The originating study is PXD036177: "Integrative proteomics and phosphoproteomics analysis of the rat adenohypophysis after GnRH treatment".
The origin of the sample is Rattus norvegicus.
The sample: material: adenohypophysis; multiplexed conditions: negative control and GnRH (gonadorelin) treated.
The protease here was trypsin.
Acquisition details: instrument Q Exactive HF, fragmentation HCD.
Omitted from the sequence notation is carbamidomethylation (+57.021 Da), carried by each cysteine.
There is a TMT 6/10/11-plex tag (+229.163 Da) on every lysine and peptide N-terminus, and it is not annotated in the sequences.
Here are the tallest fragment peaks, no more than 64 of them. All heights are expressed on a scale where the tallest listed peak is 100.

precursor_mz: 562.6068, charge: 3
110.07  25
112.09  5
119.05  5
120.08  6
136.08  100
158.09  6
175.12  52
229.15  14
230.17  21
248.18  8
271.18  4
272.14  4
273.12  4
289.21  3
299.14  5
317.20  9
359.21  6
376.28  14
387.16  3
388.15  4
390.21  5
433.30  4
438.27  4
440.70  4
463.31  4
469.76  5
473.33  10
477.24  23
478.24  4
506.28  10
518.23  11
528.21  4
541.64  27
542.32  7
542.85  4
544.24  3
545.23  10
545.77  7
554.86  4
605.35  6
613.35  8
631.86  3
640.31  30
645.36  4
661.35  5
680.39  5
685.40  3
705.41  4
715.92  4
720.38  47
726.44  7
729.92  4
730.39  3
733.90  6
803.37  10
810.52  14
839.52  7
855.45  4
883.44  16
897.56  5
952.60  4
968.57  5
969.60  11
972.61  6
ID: EFVDYYYSTNR
Match confidence: 99%
Next best: -
Modified residues: only the fixed ones
Precursor mass error: +2.9 ppm
Cleavages seen: 9 of 10
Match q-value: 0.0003
Observed mass: 1684.799 Da
Order not shown by the fragments: T9-N10
Annotated peaks: 175.12 -> y1, 390.21 -> y3, 477.24 -> y4, 640.31 -> y5, 803.37 -> y6, 359.21 -> b1, 506.28 -> b2, 605.35 -> b3, 720.38 -> b4, 883.44 -> b5, 158.09 -> y1-NH3, 272.14 -> y2-NH3, 855.45 -> a5, 112.09 -> imm. R-NH3, 120.08 -> imm. F, 136.08 -> imm. Y, 230.17 -> whole tag